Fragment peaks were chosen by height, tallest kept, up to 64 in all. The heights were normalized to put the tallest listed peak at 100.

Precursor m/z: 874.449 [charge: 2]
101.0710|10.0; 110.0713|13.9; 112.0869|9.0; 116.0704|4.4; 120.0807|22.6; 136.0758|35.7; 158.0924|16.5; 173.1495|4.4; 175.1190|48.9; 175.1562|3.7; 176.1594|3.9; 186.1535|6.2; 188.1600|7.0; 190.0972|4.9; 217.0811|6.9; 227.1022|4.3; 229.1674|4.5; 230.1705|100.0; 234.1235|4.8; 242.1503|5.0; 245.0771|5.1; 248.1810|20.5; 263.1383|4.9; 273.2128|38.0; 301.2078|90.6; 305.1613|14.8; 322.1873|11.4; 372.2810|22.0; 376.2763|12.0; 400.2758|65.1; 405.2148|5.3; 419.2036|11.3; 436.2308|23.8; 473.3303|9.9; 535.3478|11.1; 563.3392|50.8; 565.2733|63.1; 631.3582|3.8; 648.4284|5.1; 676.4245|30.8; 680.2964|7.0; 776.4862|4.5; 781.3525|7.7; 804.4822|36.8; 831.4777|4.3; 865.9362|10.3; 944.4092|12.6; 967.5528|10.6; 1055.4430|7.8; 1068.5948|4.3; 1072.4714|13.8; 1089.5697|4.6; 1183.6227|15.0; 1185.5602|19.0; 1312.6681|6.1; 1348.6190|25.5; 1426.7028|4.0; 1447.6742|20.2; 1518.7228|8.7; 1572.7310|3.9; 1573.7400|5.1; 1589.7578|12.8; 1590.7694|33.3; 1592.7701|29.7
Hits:
1. (tmt)-AVYLQYTDENFR (99%)
Modified residues: a TMT 6/10/11-plex tag on the N-terminus | Molecular formula: C77[13C]4H119N18[15N]O24 | Calculated mass: 1746.8780 Da | Bonds covered: 11 of 11 | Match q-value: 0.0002 | Protein match: ferroxidase (CP, A0A3Q1NJB1) | Residues: 70-81 | Observed mass: 1746.883 Da
Fragment assignments:
175.1190 → y(1)
322.1873 → y(2)
436.2308 → y(3)
565.2733 → y(4)
680.2964 → y(5)
781.3525 → y(6)
944.4092 → y(7)
1072.4714 → y(8)
1185.5602 → y(9)
1348.6190 → y(10)
1447.6742 → y(11)
301.2078 → b(1)
400.2758 → b(2)
563.3392 → b(3)
676.4245 → b(4)
804.4822 → b(5)
967.5528 → b(6)
1068.5948 → b(7)
1183.6227 → b(8)
1312.6681 → b(9)
1426.7028 → b(10)
158.0924 → y(1)-NH3
305.1613 → y(2)-NH3
419.2036 → y(3)-NH3
1055.4430 → y(8)-NH3
273.2128 → a(1)
372.2810 → a(2)
535.3478 → a(3)
648.4284 → a(4)
776.4862 → a(5)
865.9362 → precursor-NH3(2+)
217.0811 → internal TD
242.1503 → internal LQ
245.0771 → internal DE
263.1383 → internal VY
405.2148 → internal YLQ
101.0710 → immonium Q
112.0869 → immonium R-NH3
120.0807 → immonium F
136.0758 → immonium Y
230.1705 → tag ion

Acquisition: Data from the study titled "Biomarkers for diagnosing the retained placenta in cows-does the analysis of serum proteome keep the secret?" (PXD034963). organism=Bos taurus. The sample: material: serum; time: 12-24 h after calving; mixed groups: retained placenta and physiologic puerperium samples plus pooled internal standard. Protease: trypsin. The peptides were measured on Q Exactive.